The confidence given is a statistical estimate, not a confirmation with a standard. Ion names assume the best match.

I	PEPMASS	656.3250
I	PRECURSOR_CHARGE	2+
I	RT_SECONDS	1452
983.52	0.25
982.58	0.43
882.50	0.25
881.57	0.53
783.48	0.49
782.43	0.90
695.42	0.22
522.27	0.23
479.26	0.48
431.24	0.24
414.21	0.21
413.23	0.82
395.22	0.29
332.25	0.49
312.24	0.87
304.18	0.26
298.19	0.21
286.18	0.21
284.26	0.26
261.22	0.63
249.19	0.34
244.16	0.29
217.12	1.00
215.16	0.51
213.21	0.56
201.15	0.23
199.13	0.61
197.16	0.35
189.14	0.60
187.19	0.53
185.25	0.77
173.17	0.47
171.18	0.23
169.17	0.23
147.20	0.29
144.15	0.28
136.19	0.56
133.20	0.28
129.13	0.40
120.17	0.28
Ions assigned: 147.20 -> y1 +K, 261.22 -> y2 +N, 332.25 -> y3 +A, 479.26 -> y4 +F, 695.42 -> y6 +TD, 782.43 -> y7 +S, 881.57 -> y8 +V, 982.58 -> y9 +T, 217.12 -> b2 +DT, 431.24 -> b4 +LT, 129.13 -> y1-H2O, 244.16 -> y2-NH3, 199.13 -> b2-H2O, 312.24 -> b3-H2O, 413.23 -> b4-H2O, 189.14 -> a2, 120.17 -> imm. F, 414.21 -> b4-H2O isotope, 783.48 -> y7 isotope, 882.50 -> y8 isotope, 983.52 -> y9 isotope
ID: DTLTVSTDFANK, confident, 99%
Mods: none; Precursor mass error: +0.0 ppm; Explained intensity: 60%; Backbone bonds with an ion: 9 of 11; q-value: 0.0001; Species: Apis mellifera; Neutral mass: 1310.635 Da; Residues whose order the peaks leave open: D1-T2, T7-D8

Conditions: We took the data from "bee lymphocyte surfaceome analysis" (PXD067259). Sample species: Apis mellifera. The study maps the cell surface proteome (surfaceome) of honey bee hemocytes to catalogue proteins that mediate immune cell interactions. Hemocytes were shaved with trypsin to release surface peptides, which were analysed by shotgun proteomics alongside transcriptomics. Conditions of this sample: material: hemocytes; extract: cell-surface tryptic shaving peptides. Digested with trypsin. Data were collected with HCD fragmentation on Orbitrap Exploris 240. Fragment m/z values are accurate only to about 0.5.